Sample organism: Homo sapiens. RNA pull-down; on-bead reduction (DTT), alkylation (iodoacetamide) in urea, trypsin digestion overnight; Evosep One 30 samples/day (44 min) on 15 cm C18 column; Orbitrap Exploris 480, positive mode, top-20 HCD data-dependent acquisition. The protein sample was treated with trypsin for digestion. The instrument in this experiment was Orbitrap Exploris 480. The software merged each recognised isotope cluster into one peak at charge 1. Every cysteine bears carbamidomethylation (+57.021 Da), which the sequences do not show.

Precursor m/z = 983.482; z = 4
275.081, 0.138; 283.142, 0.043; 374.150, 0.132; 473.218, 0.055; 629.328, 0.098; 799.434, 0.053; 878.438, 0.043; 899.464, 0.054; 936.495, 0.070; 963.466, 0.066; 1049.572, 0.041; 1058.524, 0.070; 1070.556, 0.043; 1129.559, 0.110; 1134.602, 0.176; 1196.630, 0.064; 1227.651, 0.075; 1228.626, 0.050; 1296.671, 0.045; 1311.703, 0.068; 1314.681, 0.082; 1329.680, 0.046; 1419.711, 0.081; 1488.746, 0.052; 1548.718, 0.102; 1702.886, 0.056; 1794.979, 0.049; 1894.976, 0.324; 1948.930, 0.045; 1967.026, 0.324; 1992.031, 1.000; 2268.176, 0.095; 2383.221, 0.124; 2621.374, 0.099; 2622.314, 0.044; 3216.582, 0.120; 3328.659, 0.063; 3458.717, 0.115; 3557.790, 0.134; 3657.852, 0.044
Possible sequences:
  NCVVELN[+0.9840]FGQKEEPFFPPPEEFVFIHAVPVEER [0.80]
  NCVVELNFGQ[+0.9840]KEEPFFPPPEEFVFIHAVPVEER [0.05]
Source protein: Heterogeneous nuclear ribonucleoprotein U-like protein 2 (HNRNPUL2, Q1KMD3) | Position in protein: 407-439 | Species: Homo sapiens | Measured neutral mass: 3929.899 Da
Annotation, assuming the first: 275.08 b2 | 374.15 b3 | 473.22 b4 | 629.33 y5 | 799.43 y7 | 899.46 y15^2 | 936.50 y8 | 1049.57 y9 | 1548.72 b13 | 1894.98 y16 | 1992.03 y17 | 2268.18 y19-18 | 2383.22 y20 | 3216.58 y27 | 3458.72 y29 | 3557.79 y30